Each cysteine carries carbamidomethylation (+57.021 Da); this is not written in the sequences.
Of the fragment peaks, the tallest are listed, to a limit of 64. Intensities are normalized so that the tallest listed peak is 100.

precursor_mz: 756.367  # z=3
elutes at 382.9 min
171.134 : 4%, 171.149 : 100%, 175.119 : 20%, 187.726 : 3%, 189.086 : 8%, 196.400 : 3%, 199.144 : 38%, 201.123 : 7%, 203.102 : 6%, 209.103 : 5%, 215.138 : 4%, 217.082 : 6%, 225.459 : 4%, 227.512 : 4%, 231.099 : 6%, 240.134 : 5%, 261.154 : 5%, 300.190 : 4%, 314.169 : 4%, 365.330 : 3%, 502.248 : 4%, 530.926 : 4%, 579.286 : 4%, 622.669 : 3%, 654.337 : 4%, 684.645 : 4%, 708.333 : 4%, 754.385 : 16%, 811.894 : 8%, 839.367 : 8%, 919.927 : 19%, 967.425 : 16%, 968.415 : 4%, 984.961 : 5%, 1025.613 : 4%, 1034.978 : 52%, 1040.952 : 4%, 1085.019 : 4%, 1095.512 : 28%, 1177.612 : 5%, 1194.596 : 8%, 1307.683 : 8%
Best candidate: VVTETDDAELVKQMEQFER
Estimated confidence: 99%
Modifications: none
Molecular formula: C96H155N25O36S
From protein: Eukaryotic translation initiation factor 2 subunit 1 (TRIADDRAFT_27982, B3S196)
Location: 275-293
Measured neutral mass: 2266.079 Da
Peak assignments:
171.134 : 4% = unknown, 171.149 : 100% = a2, 175.119 : 20% = y1, 187.726 : 3% = unknown, 189.086 : 8% = internal TD-CO, 196.400 : 3% = unknown, 199.144 : 38% = b2, 201.123 : 7% = internal VT, 203.102 : 6% = internal TE-CO, 209.103 : 5% = unknown, 215.138 : 4% = unknown, 217.082 : 6% = internal TD, 225.459 : 4% = unknown, 227.512 : 4% = unknown, 231.099 : 6% = internal TE, 240.134 : 5% = unknown, 261.154 : 5% = unknown, 300.190 : 4% = b3, 314.169 : 4% = internal AEL, 365.330 : 3% = unknown, 502.248 : 4% = unknown, 530.926 : 4% = unknown, 579.286 : 4% = y4, 622.669 : 3% = unknown, 654.337 : 4% = y10++, 684.645 : 4% = unknown, 708.333 : 4% = y5, 754.385 : 16% = y12++, 811.894 : 8% = y13++, 839.367 : 8% = y6, 919.927 : 19% = y15++, 967.425 : 16% = y7, 968.415 : 4% = unknown, 984.961 : 5% = unknown, 1025.613 : 4% = unknown, 1034.978 : 52% = y17++, 1040.952 : 4% = unknown, 1085.019 : 4% = unknown, 1095.512 : 28% = y8, 1177.612 : 5% = unknown, 1194.596 : 8% = y9, 1307.683 : 8% = y10

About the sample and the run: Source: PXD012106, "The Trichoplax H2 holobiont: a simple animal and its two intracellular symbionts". Derived from Trichoplax sp. H2. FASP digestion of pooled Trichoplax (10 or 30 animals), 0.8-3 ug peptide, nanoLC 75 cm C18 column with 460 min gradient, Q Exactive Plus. Cleaved with trypsin. Fragmentation used: HCD.